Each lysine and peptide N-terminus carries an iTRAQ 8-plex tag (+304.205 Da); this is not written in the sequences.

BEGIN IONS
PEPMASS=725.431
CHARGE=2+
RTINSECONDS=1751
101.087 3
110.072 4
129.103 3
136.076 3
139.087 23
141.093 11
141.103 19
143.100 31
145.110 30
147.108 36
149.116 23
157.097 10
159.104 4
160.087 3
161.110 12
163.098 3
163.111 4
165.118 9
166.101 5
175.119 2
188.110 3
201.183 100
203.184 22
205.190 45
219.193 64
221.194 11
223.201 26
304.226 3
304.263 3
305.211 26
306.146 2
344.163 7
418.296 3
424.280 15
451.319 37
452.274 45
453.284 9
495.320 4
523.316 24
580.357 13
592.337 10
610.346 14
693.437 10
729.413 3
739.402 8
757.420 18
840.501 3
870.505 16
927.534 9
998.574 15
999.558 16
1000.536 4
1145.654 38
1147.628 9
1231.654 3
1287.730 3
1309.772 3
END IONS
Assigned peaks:
| m/z | ion |
|---|---|
| 452.27 | b(1) |
| 451.32 | y(1) |
| 305.21 | intact tag |
| 523.32 | b(2) |
| 757.42 | b(4) |
| 999.56 | b(6) |
| 870.51 | b(5) |
| 424.28 | a(1) |
| 998.57 | y(6) |
| 610.35 | b(3) |
| 580.36 | y(2) |
| 592.34 | b(3)-H2O |
| 693.44 | y(3) |
| 927.53 | y(5) |
| 739.40 | b(4)-H2O |
| 495.32 | a(2) |
| 840.50 | y(4) |
Best hit: FASFIEK
Estimated probability: 0.99
Calculated monoisotopic mass: 1448.8489 Da; Intensity explained: 32%; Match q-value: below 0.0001; Source protein: Peripherin (A0A3Q1EPX6); Organism: Acanthochromis polyacanthus; Neutral mass: 1448.847 Da; Residues the ladder does not order: none

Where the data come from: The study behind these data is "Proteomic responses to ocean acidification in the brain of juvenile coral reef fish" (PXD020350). Organism: Acanthochromis polyacanthus. Experimental condition: material: whole brain; time: juvenile, 5 weeks old; extract: protein, tryptic peptides, SCX fractionated; mixed channels: control and elevated CO2 (short-term, long-term, inter-generational) for sensitive and tolerant parental phenotypes. Proteolytic enzyme: trypsin. Source instrument: Q Exactive HF.